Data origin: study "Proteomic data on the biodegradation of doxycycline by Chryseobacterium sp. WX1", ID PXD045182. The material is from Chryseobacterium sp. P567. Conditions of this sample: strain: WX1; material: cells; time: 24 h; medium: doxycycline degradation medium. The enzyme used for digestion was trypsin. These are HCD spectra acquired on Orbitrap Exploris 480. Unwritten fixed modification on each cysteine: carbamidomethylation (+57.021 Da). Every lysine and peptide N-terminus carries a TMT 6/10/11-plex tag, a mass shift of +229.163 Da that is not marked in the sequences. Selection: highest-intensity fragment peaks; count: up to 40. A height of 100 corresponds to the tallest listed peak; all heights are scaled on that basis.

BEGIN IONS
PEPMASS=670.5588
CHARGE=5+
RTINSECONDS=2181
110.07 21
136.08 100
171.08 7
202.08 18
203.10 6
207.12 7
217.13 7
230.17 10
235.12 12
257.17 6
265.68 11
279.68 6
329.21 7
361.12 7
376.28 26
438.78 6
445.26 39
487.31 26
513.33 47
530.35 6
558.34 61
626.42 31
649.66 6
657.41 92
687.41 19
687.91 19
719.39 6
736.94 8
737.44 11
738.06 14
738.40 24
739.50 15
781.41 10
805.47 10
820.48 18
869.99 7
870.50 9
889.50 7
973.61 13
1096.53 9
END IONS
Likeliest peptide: NTIVYSTEGGMDIEHVAEVTPHLIHK
P(correct): 0.99
Chemical formula: C143[13C]8H240N36[15N]2O45S | Mass error: -0.4 ppm | Matched intensity: 88% | Backbone bonds with an ion: 15 of 25 | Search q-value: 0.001
Annotation:
* 376.28 = y1
* 513.33 = y2
* 257.17 = y2^2
* 626.42 = y3
* 739.50 = y4
* 438.78 = y5^2
* 973.61 = y6
* 487.31 = y6^2
* 687.41 = y10^2
* 736.94 = y11^2
* 805.47 = y12^2
* 869.99 = y13^2
* 738.06 = y18^3
* 445.26 = b2
* 558.34 = b3
* 657.41 = b4
* 820.48 = b5
* 889.50 = b6-H2O
* 530.35 = a3
* 207.12 = int PH-CO
* 235.12 = int PH
* 361.12 = int GGMD
* 110.07 = immonium H
* 136.08 = immonium Y
* 230.17 = cleaved tag
* 687.91 = y10^2 M+1
* 737.44 = y11^2 M+1
* 738.40 = y18^3 M+1
* 870.50 = y13^2 M+1